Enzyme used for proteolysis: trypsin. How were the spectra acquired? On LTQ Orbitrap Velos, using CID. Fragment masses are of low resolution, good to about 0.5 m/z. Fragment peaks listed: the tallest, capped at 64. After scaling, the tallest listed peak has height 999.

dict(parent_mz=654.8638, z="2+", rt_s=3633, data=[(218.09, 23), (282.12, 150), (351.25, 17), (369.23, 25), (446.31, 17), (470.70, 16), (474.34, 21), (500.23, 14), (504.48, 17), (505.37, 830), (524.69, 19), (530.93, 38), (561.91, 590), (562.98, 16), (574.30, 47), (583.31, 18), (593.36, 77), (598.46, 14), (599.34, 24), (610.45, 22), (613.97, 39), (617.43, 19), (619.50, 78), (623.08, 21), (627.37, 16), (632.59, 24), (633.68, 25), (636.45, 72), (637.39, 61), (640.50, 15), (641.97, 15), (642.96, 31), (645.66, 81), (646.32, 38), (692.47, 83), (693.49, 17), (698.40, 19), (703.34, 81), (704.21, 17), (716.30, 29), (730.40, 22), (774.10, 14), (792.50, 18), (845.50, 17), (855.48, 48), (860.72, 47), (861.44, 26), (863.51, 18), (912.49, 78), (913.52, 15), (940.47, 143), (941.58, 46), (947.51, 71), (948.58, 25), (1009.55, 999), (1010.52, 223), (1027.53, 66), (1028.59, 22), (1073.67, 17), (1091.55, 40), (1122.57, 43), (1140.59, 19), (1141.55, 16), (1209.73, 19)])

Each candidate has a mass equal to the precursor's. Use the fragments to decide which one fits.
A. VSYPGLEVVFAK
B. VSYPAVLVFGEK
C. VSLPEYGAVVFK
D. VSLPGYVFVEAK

The peptide is VSLPGYVFVEAK (D). Matched b and y ion counts: 10 for A, 6 for B, 7 for C and 15 for D.

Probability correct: 99%
Peak labels:
1009.55,y9
505.37,y9^2+
561.91,y10^2+
1010.52,y9 isotope
282.12,b3-18
692.47,y6
645.66,p-18^2+
912.49,y8
593.36,y5
855.48,y7
1122.57,y10
1091.55,b10
716.30,b7
369.23,a4
599.34,b6-18
218.09,y2
863.51,b8
693.49,y6 isotope
446.31,y4
913.52,y8 isotope